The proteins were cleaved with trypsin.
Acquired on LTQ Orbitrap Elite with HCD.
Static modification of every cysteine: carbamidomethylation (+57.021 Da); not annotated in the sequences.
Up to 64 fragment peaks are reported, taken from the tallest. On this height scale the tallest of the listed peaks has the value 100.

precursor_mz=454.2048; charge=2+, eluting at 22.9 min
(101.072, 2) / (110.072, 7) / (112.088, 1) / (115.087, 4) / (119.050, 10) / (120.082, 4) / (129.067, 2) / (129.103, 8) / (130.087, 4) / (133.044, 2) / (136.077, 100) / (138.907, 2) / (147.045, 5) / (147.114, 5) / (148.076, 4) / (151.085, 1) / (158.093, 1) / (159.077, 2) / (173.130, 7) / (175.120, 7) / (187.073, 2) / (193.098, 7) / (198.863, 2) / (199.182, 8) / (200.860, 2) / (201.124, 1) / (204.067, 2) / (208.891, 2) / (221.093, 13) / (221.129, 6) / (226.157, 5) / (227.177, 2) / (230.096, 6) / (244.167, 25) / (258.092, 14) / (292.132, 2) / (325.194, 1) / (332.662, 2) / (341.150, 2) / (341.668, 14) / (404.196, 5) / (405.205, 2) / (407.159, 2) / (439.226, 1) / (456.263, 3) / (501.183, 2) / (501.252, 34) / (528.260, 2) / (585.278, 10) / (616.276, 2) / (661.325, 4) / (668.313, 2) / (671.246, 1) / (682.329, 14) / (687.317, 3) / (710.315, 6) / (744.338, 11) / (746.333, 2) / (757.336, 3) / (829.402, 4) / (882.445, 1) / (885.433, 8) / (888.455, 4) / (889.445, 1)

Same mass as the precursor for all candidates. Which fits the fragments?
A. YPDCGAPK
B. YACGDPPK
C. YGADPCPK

C fits best. Count of matched b and y ions: 3 for A, 3 for B and 10 for C.

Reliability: confident
What each peak is: 101.072 is internal GA-CO, 129.067 is internal GA, 129.103 is y_1-H2O, 130.087 is y_1-NH3, 133.044 is immonium C(cam), 136.077 is immonium Y, 147.114 is y_1, 159.077 is internal AD-CO, 187.073 is internal AD, 193.098 is a_2, 221.093 is b_2, 226.157 is y_2-H2O, 230.096 is internal PC-CO, 244.167 is y_2, 258.092 is internal PC, 292.132 is b_3, 341.150 is internal GADP, 404.196 is y_3, 407.159 is b_4, 501.252 is y_4, 616.276 is y_5, 687.317 is y_6, 744.338 is y_7